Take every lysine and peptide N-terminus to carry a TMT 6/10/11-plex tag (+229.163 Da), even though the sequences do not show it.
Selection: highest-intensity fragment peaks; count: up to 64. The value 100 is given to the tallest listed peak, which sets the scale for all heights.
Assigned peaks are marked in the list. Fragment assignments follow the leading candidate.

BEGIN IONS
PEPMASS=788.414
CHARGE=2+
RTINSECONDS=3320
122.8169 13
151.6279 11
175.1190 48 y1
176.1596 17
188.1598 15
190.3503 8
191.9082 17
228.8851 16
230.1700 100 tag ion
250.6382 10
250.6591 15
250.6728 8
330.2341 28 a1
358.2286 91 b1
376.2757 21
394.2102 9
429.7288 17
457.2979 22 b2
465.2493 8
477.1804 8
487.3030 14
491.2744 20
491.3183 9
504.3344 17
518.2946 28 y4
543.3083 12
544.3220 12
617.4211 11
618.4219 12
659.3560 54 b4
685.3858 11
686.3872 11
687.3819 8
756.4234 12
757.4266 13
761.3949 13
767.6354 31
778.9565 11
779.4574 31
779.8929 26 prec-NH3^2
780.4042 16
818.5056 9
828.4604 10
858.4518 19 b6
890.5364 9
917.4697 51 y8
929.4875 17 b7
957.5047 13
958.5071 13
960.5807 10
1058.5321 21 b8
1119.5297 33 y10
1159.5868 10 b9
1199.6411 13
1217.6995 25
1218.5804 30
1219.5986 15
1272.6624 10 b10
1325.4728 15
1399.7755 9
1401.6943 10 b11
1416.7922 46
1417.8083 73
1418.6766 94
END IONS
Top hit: QVSDQAAETIER, very strong
Chemical formula: C62[13C]4H111N18[15N]O25; Intensity explained: 40%; Bond coverage: 9 of 11; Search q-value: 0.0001; Source protein: NH(3)-dependent NAD(+) synthetase (nadE, A0AB74IB39); Position in protein: 243-254; Taxon: Lacticaseibacillus rhamnosus; Neutral mass: 1574.813 Da; Order taken from the database: S3-D4, Q5-A6

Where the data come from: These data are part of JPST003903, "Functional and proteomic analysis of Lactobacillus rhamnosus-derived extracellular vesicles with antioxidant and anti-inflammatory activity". Sample source (organism): Lacticaseibacillus rhamnosus. Recorded for this sample: strain: BS-Pro-8 (KCTC 15876BP); material: bacterial vesicles (extracellular vesicles and cell-derived vesicles, pooled); method: TMT 6-plex, nano-LC C18, Orbitrap Exploris 480; tmt channels: extracellular vesicles and cell-derived vesicles. Protease for the digest: trypsin. Fragment ions were generated by HCD.